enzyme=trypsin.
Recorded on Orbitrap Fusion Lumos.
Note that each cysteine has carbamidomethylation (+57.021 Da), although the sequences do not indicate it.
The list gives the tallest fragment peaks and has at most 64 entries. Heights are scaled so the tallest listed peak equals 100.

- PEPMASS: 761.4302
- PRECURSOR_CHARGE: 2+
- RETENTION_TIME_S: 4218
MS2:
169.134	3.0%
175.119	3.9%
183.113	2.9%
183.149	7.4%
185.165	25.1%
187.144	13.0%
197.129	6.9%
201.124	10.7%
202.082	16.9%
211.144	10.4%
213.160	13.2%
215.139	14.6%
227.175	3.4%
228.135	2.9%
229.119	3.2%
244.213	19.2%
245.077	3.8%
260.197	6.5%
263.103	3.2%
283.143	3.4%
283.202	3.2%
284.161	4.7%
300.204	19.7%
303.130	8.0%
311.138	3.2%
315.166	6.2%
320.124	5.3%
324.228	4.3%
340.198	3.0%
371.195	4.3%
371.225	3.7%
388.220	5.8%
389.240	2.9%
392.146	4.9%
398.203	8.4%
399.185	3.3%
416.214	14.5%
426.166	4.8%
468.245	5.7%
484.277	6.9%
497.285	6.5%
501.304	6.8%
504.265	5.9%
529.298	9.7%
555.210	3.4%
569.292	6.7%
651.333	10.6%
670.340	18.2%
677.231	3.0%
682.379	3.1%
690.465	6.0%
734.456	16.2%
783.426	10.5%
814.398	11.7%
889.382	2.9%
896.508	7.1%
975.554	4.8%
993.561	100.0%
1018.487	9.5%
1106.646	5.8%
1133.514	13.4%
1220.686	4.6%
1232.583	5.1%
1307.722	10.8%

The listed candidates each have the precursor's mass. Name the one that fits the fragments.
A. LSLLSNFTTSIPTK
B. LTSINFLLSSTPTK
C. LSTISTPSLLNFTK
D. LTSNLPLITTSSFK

D (LTSNLPLITTSSFK). Match counts for b and y ions: 1 for A, 6 for B, 2 for C and 13 for D.

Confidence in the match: 0.99
Marked peaks: 468.245 [y4+]; 569.292 [y5+ +T]; 670.340 [y6+ +T]; 783.426 [y7+ +I]; 896.508 [y8+ +L]; 993.561 [y9+ +P]; 497.285 [y9++]; 1106.646 [y10+ +L]; 1220.686 [y11+ +N]; 1307.722 [y12+ +S]; 215.139 [b2+ +LT]; 416.214 [b4+ +SN]; 529.298 [b5+ +L]; 975.554 [y9-H2O+]; 197.129 [b2-H2O+]; 284.161 [b3-H2O+]; 398.203 [b4-H2O+]; 399.185 [b4-NH3+]; 187.144 [a2+]; 388.220 [a4+]; 501.304 [a5+]; 183.149 [internal LP-CO]; 202.082 [internal SN]; 211.144 [internal LP]; 227.175 [internal LI]; 228.135 [internal NL]; 303.130 [internal TSN]; 315.166 [internal SNL]; 324.228 [internal LPL]